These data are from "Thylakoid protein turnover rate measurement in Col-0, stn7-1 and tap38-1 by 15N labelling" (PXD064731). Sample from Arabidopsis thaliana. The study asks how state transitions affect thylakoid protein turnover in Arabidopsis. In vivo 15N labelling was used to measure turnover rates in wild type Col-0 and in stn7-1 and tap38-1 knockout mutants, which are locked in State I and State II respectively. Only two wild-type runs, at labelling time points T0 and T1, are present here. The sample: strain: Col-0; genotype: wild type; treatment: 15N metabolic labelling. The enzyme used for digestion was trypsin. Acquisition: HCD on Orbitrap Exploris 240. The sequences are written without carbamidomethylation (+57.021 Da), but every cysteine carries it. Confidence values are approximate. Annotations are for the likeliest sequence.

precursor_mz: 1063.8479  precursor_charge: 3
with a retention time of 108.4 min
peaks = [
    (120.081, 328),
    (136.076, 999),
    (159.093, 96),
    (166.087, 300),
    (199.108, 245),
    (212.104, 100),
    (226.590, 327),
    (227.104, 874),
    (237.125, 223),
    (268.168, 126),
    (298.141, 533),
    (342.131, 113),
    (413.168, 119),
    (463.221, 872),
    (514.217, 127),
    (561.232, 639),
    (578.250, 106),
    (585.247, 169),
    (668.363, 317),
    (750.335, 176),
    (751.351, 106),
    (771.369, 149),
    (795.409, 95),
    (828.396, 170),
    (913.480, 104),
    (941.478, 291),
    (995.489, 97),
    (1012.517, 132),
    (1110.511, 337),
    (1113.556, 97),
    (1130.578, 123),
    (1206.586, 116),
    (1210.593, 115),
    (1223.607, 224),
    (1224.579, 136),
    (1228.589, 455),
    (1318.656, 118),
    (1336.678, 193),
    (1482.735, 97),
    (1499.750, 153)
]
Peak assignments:
136.08: immonium Y
227.10: internal PE
463.22: y4
561.23: internal PGGSFD
298.14: internal PEA
1110.51: b12
120.08: immonium F
166.09: y1
199.11: internal PE-28
1223.61: b13
237.13: y2
1336.68: b14
750.34: y7
1499.75: b15
268.17: internal GPL
1130.58: y11
413.17: internal DPEA
342.13: internal DPE
578.25: y5
212.10: internal PGG
1482.74: b15-17
995.49: b11
795.41: b9
First choice: VAGNGPLGEAEDLLYPGGSFDPLGLATDPEAF (confidence 90%)
Theoretical neutral mass: 3188.5190 Da
Error: +0.9 ppm
Cleavages seen: 12 of 31
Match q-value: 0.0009
Precursor neutral mass: 3188.522 Da
Peptide ends: one end was not made by the enzyme
Order taken from the database: V1-E9, A10-E11, P16-D21, P22-L25, A26-T27, P29-E30